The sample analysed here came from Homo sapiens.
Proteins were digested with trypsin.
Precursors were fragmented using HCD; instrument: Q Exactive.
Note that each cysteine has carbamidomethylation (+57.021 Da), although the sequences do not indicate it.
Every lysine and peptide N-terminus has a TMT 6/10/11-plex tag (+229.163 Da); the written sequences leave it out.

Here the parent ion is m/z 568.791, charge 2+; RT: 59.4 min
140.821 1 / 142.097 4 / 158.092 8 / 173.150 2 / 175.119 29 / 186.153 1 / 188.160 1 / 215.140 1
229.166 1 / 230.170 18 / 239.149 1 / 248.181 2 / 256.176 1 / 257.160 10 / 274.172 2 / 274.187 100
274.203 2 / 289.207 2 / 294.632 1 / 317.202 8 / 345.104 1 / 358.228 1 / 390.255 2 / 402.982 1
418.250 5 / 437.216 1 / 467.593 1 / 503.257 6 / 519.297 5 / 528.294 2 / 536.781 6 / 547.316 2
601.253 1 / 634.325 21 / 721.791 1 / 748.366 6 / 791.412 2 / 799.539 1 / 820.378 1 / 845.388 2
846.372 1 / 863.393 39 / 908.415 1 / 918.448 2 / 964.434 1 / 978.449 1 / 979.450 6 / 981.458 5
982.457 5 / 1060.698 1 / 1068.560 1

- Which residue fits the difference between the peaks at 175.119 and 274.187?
  gap=99.068; residue=valine (V); residue mass=99.068

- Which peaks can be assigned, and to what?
  175.119 (y1), 274.187 (y2), 503.257 (y4), 820.378 (y7), 317.202 (b1), 418.250 (b2), 519.297 (b3), 634.325 (b4), 748.366 (b5), 863.393 (b6), 158.092 (y1-17), 256.176 (y2-18), 257.160 (y2-17), 601.253 (y5-17), 845.388 (b6-18), 846.372 (b6-17), 289.207 (a1), 390.255 (a2), 345.104 (int. DND), 230.170 (cleaved tag)

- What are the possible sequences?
  1. STTDNDVR [almost certain]

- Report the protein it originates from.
  Ankycorbin (RAI14, Q9P0K7), residues 423 to 430.